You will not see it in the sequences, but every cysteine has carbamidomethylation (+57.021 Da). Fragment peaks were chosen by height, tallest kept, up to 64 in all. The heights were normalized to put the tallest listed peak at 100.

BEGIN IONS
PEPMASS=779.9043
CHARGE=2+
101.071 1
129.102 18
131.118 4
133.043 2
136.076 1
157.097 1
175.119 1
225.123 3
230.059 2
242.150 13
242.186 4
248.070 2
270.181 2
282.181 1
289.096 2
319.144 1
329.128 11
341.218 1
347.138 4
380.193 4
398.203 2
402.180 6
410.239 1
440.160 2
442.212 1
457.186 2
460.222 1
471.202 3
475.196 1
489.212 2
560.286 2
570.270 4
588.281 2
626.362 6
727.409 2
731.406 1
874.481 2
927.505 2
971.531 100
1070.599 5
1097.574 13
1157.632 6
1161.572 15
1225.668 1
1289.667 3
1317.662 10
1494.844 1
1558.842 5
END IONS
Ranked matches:
  LQCSVPFTPVTGPR (very high, 99%)
Calculated monoisotopic mass: 1557.7973 Da | Mass error: -2.1 ppm | Matched intensity: 68% | Precursor neutral mass: 1557.794 Da | Order taken from the database: L1-Q2, P9-P13
What each peak is:
101.07 → Q immonium
133.04 → C(cam) immonium
175.12 → y1
225.12 → b2-17
230.06 → CS-18 internal
242.15 → b2
248.07 → CS internal
289.10 → QC internal
329.13 → CSV-18 internal
347.14 → CSV internal
402.18 → b3
471.20 → b4-18
475.20 → QCSV internal
489.21 → b4
560.29 → a5
570.27 → b5-18
588.28 → b5
626.36 → y6
727.41 → y7
874.48 → y8
971.53 → y9
1070.60 → y10
1157.63 → y11
1317.66 → y12

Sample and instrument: The biological material was derived from Nicotiana benthamiana. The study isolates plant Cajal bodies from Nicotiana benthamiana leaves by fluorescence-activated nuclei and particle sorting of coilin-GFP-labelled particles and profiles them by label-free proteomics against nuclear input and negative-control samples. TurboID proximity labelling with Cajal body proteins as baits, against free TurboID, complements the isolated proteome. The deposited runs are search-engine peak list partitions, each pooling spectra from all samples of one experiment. Protease for the digest: trypsin. The peak lists were processed by MaxQuant, which moves fragments of known charge to their 1+ m/z.